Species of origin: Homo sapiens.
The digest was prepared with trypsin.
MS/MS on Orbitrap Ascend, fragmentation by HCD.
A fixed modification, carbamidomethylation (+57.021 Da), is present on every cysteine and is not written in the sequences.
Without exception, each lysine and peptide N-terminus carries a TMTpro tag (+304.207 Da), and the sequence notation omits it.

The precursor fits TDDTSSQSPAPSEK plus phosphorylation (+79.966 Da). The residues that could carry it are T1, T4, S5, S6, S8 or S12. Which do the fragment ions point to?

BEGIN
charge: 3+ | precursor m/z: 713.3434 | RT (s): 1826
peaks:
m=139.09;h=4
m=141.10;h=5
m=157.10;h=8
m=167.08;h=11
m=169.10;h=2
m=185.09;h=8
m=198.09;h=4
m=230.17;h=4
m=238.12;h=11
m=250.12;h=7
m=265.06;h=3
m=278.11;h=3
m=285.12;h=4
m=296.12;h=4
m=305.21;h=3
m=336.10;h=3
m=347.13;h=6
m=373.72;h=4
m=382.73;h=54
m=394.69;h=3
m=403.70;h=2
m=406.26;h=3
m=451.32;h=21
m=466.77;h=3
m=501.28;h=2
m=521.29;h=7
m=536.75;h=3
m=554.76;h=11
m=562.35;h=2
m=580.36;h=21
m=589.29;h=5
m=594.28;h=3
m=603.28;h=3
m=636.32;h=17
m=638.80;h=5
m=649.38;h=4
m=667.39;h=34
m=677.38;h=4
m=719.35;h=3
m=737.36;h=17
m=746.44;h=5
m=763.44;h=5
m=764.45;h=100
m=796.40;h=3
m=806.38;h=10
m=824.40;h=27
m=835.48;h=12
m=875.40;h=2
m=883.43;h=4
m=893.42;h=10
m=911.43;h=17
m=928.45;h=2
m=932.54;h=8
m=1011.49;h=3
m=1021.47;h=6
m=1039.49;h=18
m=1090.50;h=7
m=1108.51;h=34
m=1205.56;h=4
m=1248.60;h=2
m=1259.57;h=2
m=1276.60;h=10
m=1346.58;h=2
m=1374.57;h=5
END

The peptide is TDDTSSQS[+79.9663]PAPSEK, with the modification on S8. ion(s): b6 at 911.43 and b7 at 1039.49 | fits: S8 | does not fit: S6. Ion(s) b5 at 824.40, b6 at 911.43 and b7 at 1039.49: match for S8, no match for S5. With the modification on S8 there is a fit to b5 at 824.40, b6 at 911.43 and b7 at 1039.49; with it on T4 there is not.

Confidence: 99%
Labelled peaks: 141.10 (int(PA-CO)) | 157.10 (int(PS-CO)) | 167.08 (int(PS-H2O)) | 169.10 (int(PA)) | 185.09 (int(PS)) | 265.06 (int(S[+79.9663]P)) | 305.21 (cleaved tag) | 336.10 (int(S[+79.9663]PA)) | 373.72 (y4-H2O++) | 382.73 (y4++) | 406.26 (b1) | 451.32 (y1) | 466.77 (y6++) | 501.28 (y7-H3PO4++) | 521.29 (b2) | 562.35 (y2-H2O) | 580.36 (y2) | 636.32 (b3) | 649.38 (y3-H2O) | 667.39 (y3) | 719.35 (b4-H2O) | 737.36 (b4) | 746.44 (y4-H2O) | 764.45 (y4) | 796.40 (a5) | 806.38 (b5-H2O) | 824.40 (b5) | 835.48 (y5) | 883.43 (a6) | 893.42 (b6-H2O) | 911.43 (b6) | 932.54 (y6) | 1011.49 (a7) | 1021.47 (b7-H2O) | 1039.49 (b7) | 1108.51 (b8-H3PO4) | 1205.56 (b9-H3PO4) | 1276.60 (b10-H3PO4) | 1346.58 (a10) | 1374.57 (b10)